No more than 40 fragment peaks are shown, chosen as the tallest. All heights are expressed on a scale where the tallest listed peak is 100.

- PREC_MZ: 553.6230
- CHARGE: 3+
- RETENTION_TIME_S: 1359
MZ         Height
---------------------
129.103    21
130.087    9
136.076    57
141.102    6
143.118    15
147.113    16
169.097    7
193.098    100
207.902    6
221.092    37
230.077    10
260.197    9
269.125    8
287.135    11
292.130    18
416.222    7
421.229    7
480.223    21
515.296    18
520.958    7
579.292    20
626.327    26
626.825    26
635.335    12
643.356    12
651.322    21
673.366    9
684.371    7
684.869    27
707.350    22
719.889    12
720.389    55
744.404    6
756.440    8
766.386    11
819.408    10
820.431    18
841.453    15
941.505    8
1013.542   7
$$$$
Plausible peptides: {"GYAVQQAHDKETALK": "90%"}
Modifications: none | Elemental formula: C72H115N21O24 | Precursor mass error: +2.9 ppm | Explained intensity: 48% | Backbone bonds with an ion: 5 of 14 | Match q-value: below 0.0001 | Neutral mass: 1657.847 Da
Fragment assignments:
y1-H2O 129.10
y1-NH3 130.09
immonium Y 136.08
y1 147.11
a2 193.10
b2 221.09
y2 260.20
b3 292.13
y11-NH3^2 626.33
y11-NH3^2 13C 626.83
y12^2 684.37
y13^2 719.89
y8 941.51

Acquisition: The sample was sourced from Burkholderia sp. H5.7(2011). Recorded for this sample: strain: SRS-46; genome: SAMN08567954; material: cells; treatment: untreated (no uranium); dose: 0 µM uranium; time: 1 day; medium: 4 M medium with 0.04% yeast extract. The peptides come from proteins digested with trypsin. Spectrometer: Q Exactive.